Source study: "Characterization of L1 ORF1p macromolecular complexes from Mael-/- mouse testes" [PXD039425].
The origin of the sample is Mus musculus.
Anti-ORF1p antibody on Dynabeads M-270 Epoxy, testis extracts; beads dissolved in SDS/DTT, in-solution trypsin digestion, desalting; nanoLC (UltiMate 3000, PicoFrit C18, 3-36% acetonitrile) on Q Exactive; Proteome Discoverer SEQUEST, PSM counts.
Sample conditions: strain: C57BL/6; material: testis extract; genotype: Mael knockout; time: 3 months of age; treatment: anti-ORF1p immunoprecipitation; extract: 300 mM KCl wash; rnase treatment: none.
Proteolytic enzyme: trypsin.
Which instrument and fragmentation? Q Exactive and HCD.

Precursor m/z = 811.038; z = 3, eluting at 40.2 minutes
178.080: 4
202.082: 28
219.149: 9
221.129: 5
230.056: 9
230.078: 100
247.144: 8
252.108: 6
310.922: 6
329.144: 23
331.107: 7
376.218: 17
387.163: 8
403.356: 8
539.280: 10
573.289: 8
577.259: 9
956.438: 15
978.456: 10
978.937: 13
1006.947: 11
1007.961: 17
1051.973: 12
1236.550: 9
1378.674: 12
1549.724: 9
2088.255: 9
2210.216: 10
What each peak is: a2 202.082 | internal VF-CO 219.149 | b2 230.078 | internal VF 247.144 | internal HN 252.108 | b3 329.144 | y3 376.218 | y4 539.280 | b5 577.259 | y16 2+ 978.456 | y17 2+ 1051.973
Candidate: [Carbamidomethyl]-GDVFTC[Carbamidomethyl]SVMHEALHNHYTQK, probability 40%
Measured neutral mass: 2430.092 Da